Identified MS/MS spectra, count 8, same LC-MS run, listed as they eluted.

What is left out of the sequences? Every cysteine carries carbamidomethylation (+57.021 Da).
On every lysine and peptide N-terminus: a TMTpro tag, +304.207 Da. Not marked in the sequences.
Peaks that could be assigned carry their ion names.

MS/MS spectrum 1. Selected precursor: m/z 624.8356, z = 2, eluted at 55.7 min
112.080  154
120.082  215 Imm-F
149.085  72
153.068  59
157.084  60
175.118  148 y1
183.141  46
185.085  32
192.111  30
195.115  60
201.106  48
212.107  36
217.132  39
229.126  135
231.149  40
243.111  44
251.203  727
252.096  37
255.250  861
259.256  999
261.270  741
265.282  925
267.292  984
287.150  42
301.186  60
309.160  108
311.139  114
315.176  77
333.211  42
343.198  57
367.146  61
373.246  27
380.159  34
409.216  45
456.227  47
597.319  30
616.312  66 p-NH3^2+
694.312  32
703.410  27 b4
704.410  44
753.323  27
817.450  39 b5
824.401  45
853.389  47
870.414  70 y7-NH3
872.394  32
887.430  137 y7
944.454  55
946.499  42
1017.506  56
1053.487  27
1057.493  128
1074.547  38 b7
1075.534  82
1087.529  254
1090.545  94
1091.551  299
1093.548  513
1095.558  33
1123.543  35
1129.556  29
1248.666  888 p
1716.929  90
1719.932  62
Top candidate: GPPFNQER [0.90]

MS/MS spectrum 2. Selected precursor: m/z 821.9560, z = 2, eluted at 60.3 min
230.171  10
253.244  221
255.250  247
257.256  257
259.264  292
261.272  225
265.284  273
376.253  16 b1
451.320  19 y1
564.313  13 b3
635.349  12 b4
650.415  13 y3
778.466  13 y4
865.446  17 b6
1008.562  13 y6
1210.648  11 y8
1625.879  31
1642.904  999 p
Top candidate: AGMATEQAQK [0.90]

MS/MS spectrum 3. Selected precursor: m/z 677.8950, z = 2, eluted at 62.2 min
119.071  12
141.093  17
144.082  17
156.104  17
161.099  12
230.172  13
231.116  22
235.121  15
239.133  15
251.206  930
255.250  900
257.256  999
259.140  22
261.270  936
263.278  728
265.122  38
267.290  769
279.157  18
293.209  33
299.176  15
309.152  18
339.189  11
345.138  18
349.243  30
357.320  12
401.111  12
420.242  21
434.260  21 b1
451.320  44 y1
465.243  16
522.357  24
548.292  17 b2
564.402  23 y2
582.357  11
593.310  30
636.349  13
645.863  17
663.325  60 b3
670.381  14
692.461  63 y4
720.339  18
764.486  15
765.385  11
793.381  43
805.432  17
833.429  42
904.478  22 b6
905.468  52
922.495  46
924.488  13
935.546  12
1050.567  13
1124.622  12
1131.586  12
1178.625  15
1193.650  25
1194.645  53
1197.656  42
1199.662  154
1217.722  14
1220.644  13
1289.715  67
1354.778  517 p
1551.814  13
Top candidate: ENDAGLK [0.90]

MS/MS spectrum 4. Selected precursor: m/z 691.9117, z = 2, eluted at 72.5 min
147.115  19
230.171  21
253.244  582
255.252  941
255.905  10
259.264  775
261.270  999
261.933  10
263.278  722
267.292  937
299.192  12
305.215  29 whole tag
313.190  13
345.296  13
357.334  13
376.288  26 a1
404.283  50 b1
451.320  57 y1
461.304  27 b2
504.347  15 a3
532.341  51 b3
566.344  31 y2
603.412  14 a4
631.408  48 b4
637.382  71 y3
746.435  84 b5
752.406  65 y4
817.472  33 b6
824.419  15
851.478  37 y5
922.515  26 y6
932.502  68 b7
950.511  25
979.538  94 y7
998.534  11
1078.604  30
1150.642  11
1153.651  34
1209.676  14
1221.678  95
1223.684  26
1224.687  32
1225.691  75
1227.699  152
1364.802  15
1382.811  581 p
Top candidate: VGAVDADK [0.90]

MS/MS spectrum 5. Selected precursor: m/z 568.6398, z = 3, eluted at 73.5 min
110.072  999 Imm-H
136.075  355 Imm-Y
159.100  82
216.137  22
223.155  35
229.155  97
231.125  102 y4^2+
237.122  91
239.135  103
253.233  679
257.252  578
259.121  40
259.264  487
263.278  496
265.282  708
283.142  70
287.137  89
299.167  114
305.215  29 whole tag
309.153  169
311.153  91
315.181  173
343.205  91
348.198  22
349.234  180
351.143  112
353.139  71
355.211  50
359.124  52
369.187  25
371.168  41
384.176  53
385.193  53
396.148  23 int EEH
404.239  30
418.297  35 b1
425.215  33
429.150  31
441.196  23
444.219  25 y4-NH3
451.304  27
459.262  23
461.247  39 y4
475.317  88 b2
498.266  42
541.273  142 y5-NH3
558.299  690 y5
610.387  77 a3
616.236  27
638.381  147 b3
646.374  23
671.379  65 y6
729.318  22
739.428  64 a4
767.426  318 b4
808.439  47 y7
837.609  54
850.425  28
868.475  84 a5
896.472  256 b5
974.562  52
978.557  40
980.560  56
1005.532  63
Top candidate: LGYEEHIPGQTR [0.99]

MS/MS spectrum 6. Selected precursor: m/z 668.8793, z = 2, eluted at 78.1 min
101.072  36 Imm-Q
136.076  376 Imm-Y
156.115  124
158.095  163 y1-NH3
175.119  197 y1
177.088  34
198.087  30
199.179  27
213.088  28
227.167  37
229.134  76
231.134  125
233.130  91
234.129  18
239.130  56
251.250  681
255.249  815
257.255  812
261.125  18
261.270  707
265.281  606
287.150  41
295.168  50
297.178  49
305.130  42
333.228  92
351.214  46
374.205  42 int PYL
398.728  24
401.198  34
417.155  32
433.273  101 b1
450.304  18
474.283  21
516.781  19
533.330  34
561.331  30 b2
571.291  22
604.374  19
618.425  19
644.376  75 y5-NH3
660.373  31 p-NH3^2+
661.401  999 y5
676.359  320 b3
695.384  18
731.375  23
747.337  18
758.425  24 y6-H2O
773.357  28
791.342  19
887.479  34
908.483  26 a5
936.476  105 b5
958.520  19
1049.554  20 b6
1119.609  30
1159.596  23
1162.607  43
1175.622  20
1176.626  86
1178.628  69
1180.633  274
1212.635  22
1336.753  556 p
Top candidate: QQDPYLLR [0.98]

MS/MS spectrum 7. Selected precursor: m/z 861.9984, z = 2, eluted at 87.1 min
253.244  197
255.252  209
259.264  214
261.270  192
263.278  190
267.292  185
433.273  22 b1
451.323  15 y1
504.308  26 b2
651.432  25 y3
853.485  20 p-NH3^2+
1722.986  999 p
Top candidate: QAPDNEISIK [0.90]

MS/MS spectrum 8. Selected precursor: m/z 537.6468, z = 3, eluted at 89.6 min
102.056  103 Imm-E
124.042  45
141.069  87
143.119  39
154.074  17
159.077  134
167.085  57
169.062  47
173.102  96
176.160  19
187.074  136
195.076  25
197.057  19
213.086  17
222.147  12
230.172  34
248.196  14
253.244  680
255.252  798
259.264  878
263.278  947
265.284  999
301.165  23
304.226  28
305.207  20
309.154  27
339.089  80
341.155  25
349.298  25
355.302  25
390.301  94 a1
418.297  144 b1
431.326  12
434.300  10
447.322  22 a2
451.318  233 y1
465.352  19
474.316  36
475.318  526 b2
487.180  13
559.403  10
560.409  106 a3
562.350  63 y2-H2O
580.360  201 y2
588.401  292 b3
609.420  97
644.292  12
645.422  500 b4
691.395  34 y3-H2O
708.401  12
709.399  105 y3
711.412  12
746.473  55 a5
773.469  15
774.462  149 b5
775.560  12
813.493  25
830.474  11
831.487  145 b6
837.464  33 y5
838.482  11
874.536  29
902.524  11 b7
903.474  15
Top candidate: LGLGEGAEEK [0.99]

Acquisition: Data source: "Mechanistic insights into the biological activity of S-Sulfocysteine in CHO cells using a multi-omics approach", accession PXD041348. Material from Cricetulus griseus was analysed. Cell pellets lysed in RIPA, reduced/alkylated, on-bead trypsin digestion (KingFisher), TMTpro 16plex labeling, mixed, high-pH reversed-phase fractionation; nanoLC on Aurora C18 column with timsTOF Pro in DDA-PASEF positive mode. Recorded for this sample: run type: fraction series; strain: CHO-K1 GS; material: cells; extract: tryptic peptides, high pH reversed-phase fraction; fraction: fraction 2. The enzyme used for digestion was trypsin. Acquired on timsTOF Pro.